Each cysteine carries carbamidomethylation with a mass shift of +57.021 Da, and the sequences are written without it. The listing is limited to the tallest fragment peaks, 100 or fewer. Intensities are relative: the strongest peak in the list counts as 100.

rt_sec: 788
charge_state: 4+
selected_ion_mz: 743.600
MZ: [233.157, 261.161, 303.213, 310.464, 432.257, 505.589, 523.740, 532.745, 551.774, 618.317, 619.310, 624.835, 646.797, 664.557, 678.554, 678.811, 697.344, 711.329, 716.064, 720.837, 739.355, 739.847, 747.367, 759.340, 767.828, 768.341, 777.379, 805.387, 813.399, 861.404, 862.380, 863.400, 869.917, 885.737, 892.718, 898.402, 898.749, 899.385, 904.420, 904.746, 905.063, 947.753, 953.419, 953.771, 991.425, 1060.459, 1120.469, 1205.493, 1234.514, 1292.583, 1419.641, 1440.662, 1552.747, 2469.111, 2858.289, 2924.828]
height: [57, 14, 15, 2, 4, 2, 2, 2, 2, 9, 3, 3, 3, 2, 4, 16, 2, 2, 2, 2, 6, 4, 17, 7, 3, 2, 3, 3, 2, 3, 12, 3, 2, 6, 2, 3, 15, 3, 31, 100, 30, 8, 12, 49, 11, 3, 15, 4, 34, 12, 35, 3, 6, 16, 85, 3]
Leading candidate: IFGGQGHRPSEASIDGKNEEDEGEEKR
Est. probability: 0.99
Modifications: none
Elemental formula: C122H191N39O48
Matched intensity: 48%
Protein match: FmHP protein (SMACR_07840, A0A8S8ZLP4)
Species: Sordaria macrospora
Order not fixed by the main ion series: G3-Q5, G6-H7, R8-A12, S13-I14, G23-E24, K26-R27
Interpreted peaks: 261.161 [b2], 303.213 [y2], 432.257 [y3], 618.317 [y5], 619.310 [b12^2], 697.344 [b7], 739.355 [p-17^4], 747.367 [y6], 767.828 [y13^2], 805.387 [b16^2], 862.380 [y7], 904.420 [y25^3], 953.419 [y26^3], 991.425 [y8], 1120.469 [y9], 1234.514 [y10], 1419.641 [y12], 1552.747 [b15], 2469.111 [y22], 2858.289 [y26]

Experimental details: Sample organism: Sordaria macrospora. The sample: strain: R19027 (wild type); genotype: wild type; genome: PRJNA391581; material: mycelium; time: 7 days; medium: BMM liquid medium; method: trypsin digestion, pH 8. The sample was digested using trypsin.